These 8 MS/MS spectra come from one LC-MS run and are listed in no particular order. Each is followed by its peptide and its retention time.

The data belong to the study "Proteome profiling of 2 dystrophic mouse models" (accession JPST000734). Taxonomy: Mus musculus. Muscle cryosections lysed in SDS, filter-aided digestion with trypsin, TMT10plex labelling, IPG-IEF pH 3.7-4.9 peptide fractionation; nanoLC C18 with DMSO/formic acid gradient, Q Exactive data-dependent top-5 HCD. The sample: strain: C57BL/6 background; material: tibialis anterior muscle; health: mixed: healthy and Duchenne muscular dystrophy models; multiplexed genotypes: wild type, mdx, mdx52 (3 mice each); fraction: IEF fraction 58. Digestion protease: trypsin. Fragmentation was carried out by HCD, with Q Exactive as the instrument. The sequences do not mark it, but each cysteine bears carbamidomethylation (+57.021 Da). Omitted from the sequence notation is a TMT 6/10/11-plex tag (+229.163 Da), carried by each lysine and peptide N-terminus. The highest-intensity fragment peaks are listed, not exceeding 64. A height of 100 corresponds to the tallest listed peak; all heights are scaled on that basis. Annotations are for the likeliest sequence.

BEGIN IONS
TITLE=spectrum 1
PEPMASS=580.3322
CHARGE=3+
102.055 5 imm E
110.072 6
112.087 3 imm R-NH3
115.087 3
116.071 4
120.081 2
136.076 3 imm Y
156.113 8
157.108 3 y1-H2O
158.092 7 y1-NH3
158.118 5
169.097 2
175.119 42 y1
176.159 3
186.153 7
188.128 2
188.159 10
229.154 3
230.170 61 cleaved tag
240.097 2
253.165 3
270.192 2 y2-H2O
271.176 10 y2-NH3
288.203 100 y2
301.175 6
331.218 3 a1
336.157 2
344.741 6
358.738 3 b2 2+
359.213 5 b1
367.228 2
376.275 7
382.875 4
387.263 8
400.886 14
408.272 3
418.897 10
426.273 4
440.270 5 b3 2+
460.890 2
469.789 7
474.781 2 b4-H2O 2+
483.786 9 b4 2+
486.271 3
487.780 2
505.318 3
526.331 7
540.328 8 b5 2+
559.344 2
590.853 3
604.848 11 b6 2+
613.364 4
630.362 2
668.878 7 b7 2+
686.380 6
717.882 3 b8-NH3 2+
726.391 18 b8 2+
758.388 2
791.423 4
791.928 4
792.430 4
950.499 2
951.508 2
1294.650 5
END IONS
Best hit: EKYSLEQDIR
Certainty: near certain
Other candidates: nothing close
tR = 33.0 min

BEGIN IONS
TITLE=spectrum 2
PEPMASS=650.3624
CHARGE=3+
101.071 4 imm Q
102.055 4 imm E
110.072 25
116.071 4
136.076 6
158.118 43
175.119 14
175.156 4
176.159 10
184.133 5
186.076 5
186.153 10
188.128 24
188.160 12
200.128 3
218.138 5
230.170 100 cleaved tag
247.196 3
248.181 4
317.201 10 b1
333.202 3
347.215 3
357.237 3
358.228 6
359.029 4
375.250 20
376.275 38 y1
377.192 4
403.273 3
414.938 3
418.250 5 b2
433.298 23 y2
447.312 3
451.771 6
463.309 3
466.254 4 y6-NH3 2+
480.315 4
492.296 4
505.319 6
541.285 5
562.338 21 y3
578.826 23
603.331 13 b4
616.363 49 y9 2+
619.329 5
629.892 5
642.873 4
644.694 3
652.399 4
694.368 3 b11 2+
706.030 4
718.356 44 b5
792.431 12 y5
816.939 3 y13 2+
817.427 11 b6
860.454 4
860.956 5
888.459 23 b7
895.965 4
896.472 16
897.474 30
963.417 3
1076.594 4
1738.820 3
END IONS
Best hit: STGQDVALRTEEGK
Certainty: near certain
Other candidates: nothing close
tR = 26.2 min

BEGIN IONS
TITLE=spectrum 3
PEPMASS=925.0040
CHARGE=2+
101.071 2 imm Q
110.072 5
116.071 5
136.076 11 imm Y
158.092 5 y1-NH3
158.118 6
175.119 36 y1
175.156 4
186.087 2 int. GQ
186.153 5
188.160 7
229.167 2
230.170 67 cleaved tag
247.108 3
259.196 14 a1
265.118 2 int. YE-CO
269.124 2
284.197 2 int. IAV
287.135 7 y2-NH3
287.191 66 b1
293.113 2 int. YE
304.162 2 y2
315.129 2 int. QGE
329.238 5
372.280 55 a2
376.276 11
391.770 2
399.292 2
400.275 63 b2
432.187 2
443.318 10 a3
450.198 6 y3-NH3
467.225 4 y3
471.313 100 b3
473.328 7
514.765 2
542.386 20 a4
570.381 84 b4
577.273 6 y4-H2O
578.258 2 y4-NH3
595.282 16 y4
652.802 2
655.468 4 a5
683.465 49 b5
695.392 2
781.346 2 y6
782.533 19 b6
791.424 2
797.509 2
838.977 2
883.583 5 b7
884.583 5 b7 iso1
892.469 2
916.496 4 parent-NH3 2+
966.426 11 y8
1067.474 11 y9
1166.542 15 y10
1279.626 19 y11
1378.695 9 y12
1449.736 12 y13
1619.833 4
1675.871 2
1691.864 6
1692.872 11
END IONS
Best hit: GIAVIVTGQGEQYER
Certainty: near certain
Other candidates: nothing close
tR = 45.5 min

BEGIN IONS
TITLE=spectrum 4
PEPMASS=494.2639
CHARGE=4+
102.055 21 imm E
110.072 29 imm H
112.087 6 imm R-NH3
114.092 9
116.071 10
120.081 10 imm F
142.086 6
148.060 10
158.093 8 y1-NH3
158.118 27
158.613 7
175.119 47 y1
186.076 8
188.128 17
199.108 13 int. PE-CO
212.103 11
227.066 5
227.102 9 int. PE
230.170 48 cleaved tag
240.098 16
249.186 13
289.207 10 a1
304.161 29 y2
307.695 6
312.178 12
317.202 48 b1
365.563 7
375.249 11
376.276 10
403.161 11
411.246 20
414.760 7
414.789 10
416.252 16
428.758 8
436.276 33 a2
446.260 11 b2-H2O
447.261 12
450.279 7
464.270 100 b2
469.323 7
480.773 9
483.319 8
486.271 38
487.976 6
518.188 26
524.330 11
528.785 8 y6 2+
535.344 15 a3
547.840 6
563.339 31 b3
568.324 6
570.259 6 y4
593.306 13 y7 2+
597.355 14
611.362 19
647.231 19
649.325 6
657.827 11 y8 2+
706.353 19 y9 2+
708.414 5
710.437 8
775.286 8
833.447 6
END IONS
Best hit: SFVPEEEKHEER
Certainty: near certain
Other candidates: nothing close
tR = 23.7 min

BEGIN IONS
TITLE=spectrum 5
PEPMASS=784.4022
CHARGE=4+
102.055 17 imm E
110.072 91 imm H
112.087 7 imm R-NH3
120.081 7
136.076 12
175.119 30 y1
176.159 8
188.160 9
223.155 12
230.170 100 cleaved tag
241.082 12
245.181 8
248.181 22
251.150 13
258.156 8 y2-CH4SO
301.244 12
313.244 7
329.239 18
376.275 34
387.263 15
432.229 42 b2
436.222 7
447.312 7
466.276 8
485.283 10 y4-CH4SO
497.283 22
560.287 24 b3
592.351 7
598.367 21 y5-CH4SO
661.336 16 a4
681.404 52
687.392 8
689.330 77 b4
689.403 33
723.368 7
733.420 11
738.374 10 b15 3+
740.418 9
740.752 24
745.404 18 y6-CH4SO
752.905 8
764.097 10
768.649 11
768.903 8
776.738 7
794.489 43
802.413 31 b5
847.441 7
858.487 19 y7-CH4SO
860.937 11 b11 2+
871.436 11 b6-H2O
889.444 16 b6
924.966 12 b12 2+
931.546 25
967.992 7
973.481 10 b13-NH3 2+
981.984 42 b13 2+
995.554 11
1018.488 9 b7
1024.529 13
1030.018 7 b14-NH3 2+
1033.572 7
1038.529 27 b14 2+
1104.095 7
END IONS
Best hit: SDQELSEEESKQNLHLM[+15.9949]LNIM[+15.9949]R
Certainty: near certain
Other candidates: nothing close
tR = 41.8 min

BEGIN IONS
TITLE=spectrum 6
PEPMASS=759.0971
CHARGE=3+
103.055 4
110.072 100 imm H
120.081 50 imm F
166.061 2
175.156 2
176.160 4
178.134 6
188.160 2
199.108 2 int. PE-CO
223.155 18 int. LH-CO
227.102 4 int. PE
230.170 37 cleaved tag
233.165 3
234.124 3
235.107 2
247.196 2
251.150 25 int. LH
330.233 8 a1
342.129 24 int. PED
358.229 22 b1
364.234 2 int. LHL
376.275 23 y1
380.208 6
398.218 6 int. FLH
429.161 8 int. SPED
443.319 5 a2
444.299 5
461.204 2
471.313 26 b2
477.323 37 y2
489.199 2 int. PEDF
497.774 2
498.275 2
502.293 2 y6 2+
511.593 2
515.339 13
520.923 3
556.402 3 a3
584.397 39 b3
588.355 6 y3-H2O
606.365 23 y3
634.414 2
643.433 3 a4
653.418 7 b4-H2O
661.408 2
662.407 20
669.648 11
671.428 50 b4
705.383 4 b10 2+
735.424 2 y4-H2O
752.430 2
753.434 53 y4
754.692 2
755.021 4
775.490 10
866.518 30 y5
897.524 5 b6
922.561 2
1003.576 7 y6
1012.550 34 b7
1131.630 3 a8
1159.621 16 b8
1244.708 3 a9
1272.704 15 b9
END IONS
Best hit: QLLSPEDFLHLFETK
Certainty: near certain
Other candidates: nothing close
tR = 60.4 min

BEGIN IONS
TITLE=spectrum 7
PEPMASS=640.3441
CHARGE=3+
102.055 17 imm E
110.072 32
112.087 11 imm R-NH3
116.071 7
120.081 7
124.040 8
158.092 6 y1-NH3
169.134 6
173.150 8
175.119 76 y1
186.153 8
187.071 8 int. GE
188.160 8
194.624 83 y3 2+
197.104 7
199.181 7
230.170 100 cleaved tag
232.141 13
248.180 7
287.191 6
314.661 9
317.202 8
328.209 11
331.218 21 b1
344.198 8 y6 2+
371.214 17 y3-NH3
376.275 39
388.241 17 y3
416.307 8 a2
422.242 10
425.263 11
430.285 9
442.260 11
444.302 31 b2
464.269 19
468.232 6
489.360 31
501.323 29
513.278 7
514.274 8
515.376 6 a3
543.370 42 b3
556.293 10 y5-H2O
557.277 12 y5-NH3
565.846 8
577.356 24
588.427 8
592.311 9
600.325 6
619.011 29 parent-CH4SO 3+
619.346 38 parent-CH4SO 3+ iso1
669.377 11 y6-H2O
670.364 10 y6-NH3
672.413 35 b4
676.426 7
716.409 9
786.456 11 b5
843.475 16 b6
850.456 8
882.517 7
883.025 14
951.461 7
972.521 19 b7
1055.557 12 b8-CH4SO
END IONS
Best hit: TLVENGEM[+15.9949]ILADGRR
Certainty: near certain
Other candidates: nothing close
tR = 41.7 min

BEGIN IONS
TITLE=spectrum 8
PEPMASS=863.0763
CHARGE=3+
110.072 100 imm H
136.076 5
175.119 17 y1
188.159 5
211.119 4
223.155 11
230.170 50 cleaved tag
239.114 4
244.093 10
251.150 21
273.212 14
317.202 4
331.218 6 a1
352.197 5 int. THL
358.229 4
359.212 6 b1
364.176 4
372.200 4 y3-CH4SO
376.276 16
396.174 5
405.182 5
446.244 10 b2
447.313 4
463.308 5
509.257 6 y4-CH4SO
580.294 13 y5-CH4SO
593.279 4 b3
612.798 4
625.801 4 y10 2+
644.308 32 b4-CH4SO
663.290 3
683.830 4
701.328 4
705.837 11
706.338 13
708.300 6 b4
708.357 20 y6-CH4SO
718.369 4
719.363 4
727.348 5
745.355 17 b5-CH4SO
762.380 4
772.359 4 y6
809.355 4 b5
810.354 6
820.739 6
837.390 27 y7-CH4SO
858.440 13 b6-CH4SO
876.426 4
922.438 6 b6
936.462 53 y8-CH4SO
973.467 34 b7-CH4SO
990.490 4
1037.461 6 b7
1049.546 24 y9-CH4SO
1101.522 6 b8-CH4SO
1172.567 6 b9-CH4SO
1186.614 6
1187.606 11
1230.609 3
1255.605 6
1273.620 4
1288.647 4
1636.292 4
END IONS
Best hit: ESM[+15.9949]DTIDQATHLVEQAHNM[+15.9949]R
Certainty: near certain
Other candidates: nothing close
tR = 38.6 min